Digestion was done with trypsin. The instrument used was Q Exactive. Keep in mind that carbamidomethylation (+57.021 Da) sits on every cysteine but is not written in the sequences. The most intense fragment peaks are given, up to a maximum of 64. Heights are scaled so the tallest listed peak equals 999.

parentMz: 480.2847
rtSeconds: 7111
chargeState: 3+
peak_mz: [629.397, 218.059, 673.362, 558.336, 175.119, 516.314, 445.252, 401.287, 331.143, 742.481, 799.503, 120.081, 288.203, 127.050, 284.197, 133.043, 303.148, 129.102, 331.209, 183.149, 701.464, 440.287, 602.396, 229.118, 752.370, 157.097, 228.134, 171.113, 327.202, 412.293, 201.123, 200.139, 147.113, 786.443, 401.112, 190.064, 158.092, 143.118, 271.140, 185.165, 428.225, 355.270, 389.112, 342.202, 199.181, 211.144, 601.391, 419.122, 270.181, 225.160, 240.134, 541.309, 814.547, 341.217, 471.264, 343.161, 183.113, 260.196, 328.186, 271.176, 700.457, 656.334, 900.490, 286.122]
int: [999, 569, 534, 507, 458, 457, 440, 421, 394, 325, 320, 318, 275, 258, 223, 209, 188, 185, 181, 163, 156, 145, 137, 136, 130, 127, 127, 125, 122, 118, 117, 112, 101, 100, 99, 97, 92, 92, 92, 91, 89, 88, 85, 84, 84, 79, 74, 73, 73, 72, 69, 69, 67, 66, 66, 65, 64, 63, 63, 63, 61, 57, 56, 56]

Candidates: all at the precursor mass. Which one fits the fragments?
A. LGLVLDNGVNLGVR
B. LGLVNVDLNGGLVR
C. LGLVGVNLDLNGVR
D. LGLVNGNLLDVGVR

Option C: LGLVGVNLDLNGVR. Match counts for b and y ions: 5 for A, 3 for B, 10 for C and 4 for D.

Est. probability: 99%
Annotation:
143.118,a2
158.092,y1-NH3
171.113,b2
175.119,y1
270.181,int. GLV
271.140,int. GVN
284.197,b3
327.202,int. VNL
331.209,y3
342.202,int. LDL
343.161,int. NLD
412.293,a5
428.225,y4-NH3
440.287,b5
445.252,y4
541.309,y5-NH3
558.336,y5
656.334,y6-NH3
673.362,y6
786.443,y7
900.490,y8
Apparently also in the isolation window: CGILDILR (2+, m/z 480.27): b2 218.059, y2 288.203, b3 331.143, y3 401.287, y4 516.314, y5 629.397, y6 742.481, y7 799.503